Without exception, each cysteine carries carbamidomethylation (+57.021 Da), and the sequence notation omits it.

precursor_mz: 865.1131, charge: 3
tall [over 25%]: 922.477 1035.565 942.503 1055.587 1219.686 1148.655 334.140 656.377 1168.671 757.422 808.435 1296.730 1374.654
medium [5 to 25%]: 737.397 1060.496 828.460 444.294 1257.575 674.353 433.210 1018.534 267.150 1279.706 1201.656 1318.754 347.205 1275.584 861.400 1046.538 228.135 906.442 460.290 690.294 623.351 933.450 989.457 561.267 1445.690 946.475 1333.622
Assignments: 347.21 y3 +ATR | 460.29 y4 +I | 623.35 y5 +Y | 737.40 y6 +N | 808.44 y7 +A | 922.48 y8 +N | 1035.57 y9 +L | 1148.66 y10 +I | 1219.69 y11 +A | 1318.75 y12 +V | 690.29 b7 | 861.40 b8 +K(+43.01) | 989.46 b9 +Q | 1060.50 b10 +A | 1275.58 b12 +SQ | 1374.65 b13 +V | 1445.69 b14 +A | 1018.53 y9-NH3 | 1257.58 b12-H2O | 228.14 internal-QV
Best hit: MMGAEGLK(+43.01)QASQVAILNANYIATR
Conf.: 0.85
Calculated mass: 2592.3152 Da
Precursor mass error: +0.9 ppm
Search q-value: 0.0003
Protein match: Glycine dehydrogenase (decarboxylating) (gcvP, A0A2T4XXP2)
Position in protein: 772-795
Organism: Enterobacter cloacae
Neutral mass: 2592.317 Da
Residues whose order the peaks leave open: M1-L7, S11-Q12, A22-R24

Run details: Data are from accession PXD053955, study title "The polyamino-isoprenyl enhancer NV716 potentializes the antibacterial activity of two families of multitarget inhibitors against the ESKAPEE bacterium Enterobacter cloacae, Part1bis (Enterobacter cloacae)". Source species: Enterobacter cloacae. The sample: strain: ATCC 23355; material: cell lysate; extract: streptavidin enrichment of click-labelled proteins. Protease: trypsin. Note that the instrument was Q Exactive Plus. Note that fragments of known charge are reported as if singly charged.